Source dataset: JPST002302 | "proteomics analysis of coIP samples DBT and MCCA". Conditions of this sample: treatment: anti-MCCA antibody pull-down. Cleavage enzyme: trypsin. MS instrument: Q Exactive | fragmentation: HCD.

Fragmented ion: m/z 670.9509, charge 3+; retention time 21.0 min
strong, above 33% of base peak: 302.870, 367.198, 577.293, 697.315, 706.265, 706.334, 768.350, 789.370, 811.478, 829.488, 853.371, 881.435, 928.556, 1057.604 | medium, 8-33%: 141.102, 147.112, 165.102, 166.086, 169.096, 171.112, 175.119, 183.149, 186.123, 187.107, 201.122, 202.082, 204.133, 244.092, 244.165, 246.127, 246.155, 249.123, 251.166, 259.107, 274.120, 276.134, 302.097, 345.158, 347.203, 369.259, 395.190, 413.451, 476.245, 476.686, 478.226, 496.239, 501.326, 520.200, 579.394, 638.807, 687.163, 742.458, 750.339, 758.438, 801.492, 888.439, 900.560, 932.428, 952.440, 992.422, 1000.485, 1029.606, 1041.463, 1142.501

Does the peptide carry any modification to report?
Affirmative: carbamidomethylation on C9.

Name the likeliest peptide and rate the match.
FQDEGEYTC(cam)LASNEYGK
Match confidence: 99%
Also possible: -

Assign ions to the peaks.
y7 768.35, y6 697.32, y8 881.44, y3 367.20, b6 706.27, y2 204.13, y9 1041.46, b2 276.13, y1 147.11, y4 496.24, y2-H2O 186.12, b2-NH3 259.11, y2-NH3 187.11, internal-DEG 302.10, y10 1142.50, y7-H2O 750.34, b4 520.20, y4-H2O 478.23, internal-C(cam)LA 345.16
Probable second peptide in the scan: LVRPLYSVEVM(ox)ETETAR [z=3] - y1 175.12, y2 246.16, y3 347.20, b3 369.26, y4 476.25, y5 577.29, b5 579.39, y6 706.33, b6 742.46, b7 829.49, y7 853.37, b8 928.56, y8 952.44, b9 1057.60